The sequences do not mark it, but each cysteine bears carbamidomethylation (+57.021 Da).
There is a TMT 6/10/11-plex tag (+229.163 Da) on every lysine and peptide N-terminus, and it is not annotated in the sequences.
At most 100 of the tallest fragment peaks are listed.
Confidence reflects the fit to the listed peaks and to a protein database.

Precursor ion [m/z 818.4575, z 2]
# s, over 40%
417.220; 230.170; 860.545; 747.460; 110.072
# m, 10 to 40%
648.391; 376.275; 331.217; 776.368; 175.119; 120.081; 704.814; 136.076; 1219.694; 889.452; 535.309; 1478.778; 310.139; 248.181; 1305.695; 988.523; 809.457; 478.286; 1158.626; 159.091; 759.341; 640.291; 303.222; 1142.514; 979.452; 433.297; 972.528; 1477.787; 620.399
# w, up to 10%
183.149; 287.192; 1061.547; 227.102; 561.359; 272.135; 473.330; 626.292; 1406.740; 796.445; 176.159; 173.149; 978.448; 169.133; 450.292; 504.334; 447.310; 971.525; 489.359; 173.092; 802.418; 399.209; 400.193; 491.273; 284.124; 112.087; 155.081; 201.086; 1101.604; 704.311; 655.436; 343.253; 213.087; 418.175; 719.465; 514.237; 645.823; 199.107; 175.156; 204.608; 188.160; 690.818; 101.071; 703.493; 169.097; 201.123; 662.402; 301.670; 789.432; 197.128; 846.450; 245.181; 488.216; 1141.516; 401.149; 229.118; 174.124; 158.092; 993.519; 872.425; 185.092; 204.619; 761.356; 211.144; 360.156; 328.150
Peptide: TFGLVLPFDQNR
Confidence in the match: very high
Chemical formula: C73[13C]4H119N18[15N]O20
Calculated mass: 1634.8983 Da
Mass error: +1.3 ppm
Organism: Oceanidesulfovibrio marinus
Precursor neutral mass: 1634.900 Da
Residues the ladder does not order: P7-D9, Q10-N11
Fragment ions: 101.07 (Q immonium); 112.09 (R-17 immonium); 120.08 (F immonium); 158.09 (y(1)-17); 175.12 (y(1)); 183.15 (int. LP-28); 211.14 (int. LP); 230.17 (tag ion); 272.14 (y(2)-17); 303.22 (a(1)); 331.22 (b(1)); 360.16 (int. PFD); 399.21 (y(3)-18); 400.19 (y(3)-17); 417.22 (y(3)); 450.29 (a(2)); 478.29 (b(2)); 488.22 (int. PFDQ); 514.24 (y(4)-18); 535.31 (b(3)); 620.40 (a(4)); 648.39 (b(4)); 719.47 (a(5)); 747.46 (b(5)); 759.34 (y(6)-17); 776.37 (y(6)); 809.46 (precursor-18(2+)); 860.55 (b(6)); 872.43 (y(7)-17); 889.45 (y(7)); 988.52 (y(8)); 1101.60 (y(9)); 1158.63 (y(10)); 1219.69 (b(9)); 1305.70 (y(11))

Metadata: The sample originates from Oceanidesulfovibrio marinus. Recorded for this sample: run type: fraction series; strain: CS1; material: cells. Enzyme used for proteolysis: trypsin. The instrument in this experiment was Q Exactive Plus; ions were fragmented by HCD.